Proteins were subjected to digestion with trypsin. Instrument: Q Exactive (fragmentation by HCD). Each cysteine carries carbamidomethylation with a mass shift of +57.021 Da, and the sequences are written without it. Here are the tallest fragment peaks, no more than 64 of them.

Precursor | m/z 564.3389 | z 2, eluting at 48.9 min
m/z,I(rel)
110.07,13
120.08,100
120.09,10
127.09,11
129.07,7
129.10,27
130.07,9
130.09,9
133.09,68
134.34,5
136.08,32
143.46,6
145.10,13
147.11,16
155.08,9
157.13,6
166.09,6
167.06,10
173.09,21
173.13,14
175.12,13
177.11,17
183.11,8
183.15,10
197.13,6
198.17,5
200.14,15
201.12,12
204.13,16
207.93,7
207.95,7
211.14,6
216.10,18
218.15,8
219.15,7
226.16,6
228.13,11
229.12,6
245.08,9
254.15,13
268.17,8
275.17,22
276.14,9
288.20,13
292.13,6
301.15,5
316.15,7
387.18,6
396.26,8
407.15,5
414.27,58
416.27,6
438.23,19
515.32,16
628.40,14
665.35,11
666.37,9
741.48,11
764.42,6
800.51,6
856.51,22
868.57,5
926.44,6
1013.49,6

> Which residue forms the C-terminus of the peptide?
K, lysine.

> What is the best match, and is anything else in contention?
ATVDLLTPLGK
Confidence: 99%

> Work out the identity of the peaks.
y1 at 147.11, y2 at 204.13, y4 at 414.27, y5 at 515.32, y6 at 628.40, y7 at 741.48, y8 at 856.51, b2 at 173.09, b4 at 387.18, y1-H2O at 129.10, y1-NH3 at 130.09, y4-H2O at 396.26, b2-H2O at 155.08, b3-H2O at 254.15, a2 at 145.10, internal PLG at 268.17

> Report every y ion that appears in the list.
y1, y2, y4, y5, y6, y7 and y8.